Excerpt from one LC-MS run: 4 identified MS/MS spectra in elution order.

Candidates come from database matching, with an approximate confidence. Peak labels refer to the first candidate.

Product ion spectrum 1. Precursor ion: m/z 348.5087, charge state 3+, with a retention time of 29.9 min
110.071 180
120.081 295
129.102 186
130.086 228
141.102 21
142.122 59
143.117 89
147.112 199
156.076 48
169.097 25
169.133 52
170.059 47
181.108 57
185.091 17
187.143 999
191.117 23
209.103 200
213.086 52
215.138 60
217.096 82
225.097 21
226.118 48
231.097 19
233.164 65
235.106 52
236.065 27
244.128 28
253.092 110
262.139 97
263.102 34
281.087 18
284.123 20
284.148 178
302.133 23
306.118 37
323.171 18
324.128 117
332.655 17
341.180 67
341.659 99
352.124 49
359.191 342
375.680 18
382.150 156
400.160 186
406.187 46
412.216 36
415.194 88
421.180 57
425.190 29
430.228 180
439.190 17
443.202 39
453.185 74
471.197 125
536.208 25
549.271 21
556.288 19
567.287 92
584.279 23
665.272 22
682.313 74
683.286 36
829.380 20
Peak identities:
147.112 y1 +K
262.139 y2 +D
359.191 y3 +P
430.228 y4 +A
567.287 y5 +H
284.148 y5++
682.313 y6 +D
341.659 y6++
829.380 y7 +F
415.194 y7++
215.138 b2 +TL
129.102 y1-H2O
130.086 y1-NH3
244.128 y2-H2O
341.180 y3-H2O
412.216 y4-H2O
549.271 y5-H2O
332.655 y6-H2O++
406.187 y7-H2O++
187.143 a2
141.102 internal-AP-CO
169.097 internal-AP
181.108 internal-HA-CO
185.091 internal-PD-CO
209.103 internal-HA
213.086 internal-PD
225.097 internal-DH-CO
235.106 internal-FD-CO
253.092 internal-DH
263.102 internal-FD
284.123 internal-APD
324.128 internal-DHA
400.160 internal-FDH
421.180 internal-DHAP
471.197 internal-FDHA
110.071 imm H
120.081 imm F
Best candidate: TLFDHAPDK [0.99]
Measured neutral mass: 1042.504 Da

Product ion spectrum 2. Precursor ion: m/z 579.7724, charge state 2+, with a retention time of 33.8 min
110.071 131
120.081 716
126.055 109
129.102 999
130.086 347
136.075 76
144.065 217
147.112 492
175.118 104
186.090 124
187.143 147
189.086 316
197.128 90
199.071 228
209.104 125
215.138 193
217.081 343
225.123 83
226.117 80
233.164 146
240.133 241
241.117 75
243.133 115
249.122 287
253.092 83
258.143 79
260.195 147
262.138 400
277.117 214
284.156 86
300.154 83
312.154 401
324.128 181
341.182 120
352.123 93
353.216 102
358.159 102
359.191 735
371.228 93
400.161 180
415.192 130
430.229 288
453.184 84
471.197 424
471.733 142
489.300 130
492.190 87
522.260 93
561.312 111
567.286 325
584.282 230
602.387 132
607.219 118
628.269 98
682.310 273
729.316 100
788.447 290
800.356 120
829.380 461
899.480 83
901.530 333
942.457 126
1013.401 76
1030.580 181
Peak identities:
147.112 y1 +K
262.138 y2 +D
359.191 y3 +P
430.229 y4 +A
567.286 y5 +H
682.310 y6 +D
829.380 y7 +F
415.192 y7++
942.457 y8 +L
471.733 y8++
522.260 y9++ +T
217.081 b2 +DT
729.316 b6
800.356 b7 +A
129.102 y1-H2O
130.086 y1-NH3
341.182 y3-H2O
199.071 b2-H2O
312.154 b3-H2O
189.086 a2
187.143 internal-TL-CO
197.128 internal-TL-H2O
209.104 internal-HA
215.138 internal-TL
253.092 internal-DH
324.128 internal-DHA
400.161 internal-FDH
471.197 internal-FDHA
110.071 imm H
120.081 imm F
Best candidate: DTLFDHAPDK [0.99]
Measured neutral mass: 1157.530 Da

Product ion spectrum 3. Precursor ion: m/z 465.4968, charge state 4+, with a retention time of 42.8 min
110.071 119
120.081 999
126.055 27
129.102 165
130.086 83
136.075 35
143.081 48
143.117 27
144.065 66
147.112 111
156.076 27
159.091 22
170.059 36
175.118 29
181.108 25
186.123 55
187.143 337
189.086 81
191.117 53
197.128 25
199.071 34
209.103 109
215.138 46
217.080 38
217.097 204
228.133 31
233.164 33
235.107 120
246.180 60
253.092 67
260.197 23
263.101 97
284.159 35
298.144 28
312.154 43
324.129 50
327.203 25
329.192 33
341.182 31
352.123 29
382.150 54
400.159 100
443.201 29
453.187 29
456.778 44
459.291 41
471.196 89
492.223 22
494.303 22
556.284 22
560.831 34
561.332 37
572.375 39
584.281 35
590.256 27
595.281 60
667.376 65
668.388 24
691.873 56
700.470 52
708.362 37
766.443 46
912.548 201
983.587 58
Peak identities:
147.112 y1 +K
246.180 y2 +V
459.291 y4 +NV
572.375 y5 +L
700.470 y6 +K
912.548 y8 +PD
456.778 y8++
983.587 y9 +A
560.831 y10++ +H
691.873 y12++ +FD
263.101 b2 +FD
129.102 y1-H2O
130.086 y1-NH3
235.107 a2
181.108 internal-HA-CO
187.143 internal-TL-CO
189.086 internal-DT-CO
197.128 internal-TL-H2O
199.071 internal-DT-H2O
209.103 internal-HA
215.138 internal-TL
217.080 internal-DT
228.133 internal-LN
253.092 internal-DH
324.129 internal-DHA
327.203 internal-LNV
341.182 internal-PDK
400.159 internal-FDH
471.196 internal-FDHA
667.376 internal-PDKLNV
110.071 imm H
120.081 imm F
561.332 y10++ isotope
Best candidate: FDTLFDHAPDKLNVVK [0.99]
Protein match: Alpha-parvin (PARVA, Q9NVD7)
Protein positions: 250-265
Organism: Homo sapiens
Measured neutral mass: 1857.958 Da

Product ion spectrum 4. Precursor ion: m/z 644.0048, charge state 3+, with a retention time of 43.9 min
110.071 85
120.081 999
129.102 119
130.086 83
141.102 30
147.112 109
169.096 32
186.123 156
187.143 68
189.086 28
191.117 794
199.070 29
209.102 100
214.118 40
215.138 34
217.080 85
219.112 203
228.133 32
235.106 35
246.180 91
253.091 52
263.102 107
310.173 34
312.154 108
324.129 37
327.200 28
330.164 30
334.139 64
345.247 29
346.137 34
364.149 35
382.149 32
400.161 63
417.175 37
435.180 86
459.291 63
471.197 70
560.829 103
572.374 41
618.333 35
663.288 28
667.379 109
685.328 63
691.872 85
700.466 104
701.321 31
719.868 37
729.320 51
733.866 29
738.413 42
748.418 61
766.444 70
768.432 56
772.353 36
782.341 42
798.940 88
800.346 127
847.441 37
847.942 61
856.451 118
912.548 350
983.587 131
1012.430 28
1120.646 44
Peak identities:
147.112 y1 +K
246.180 y2 +V
345.247 y3 +V
459.291 y4 +N
572.374 y5 +L
700.466 y6 +K
912.548 y8 +PD
983.587 y9 +A
1120.646 y10 +H
560.829 y10++
618.333 y11++ +D
691.872 y12++ +F
748.418 y13++ +L
798.940 y14++ +T
856.451 y15++ +D
219.112 b2 +AF
334.139 b3 +D
435.180 b4 +T
129.102 y1-H2O
130.086 y1-NH3
847.441 y15-H2O++
847.942 y15-NH3++
417.175 b4-H2O
191.117 a2
141.102 internal-AP-CO
169.096 internal-AP
186.123 internal-NV-CO
187.143 internal-TL-CO
189.086 internal-DT-CO
199.070 internal-DT-H2O
209.102 internal-HA
214.118 internal-NV
215.138 internal-TL
217.080 internal-DT
228.133 internal-LN
235.106 internal-FD-CO
253.091 internal-DH
263.102 internal-FD
312.154 internal-DTL-H2O
324.129 internal-DHA
327.200 internal-LNV
330.164 internal-DTL
346.137 internal-FDT-H2O
364.149 internal-FDT
400.161 internal-FDH
471.197 internal-FDHA
667.379 internal-PDKLNV
110.071 imm H
120.081 imm F
Best candidate: AFDTLFDHAPDKLNVVK [0.99]
Protein match: Alpha-parvin (PARVA, Q9NVD7)
Protein positions: 249-265
Organism: Homo sapiens
Measured neutral mass: 1928.993 Da

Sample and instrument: The biological material was derived from Homo sapiens. Fragmentation mode: HCD.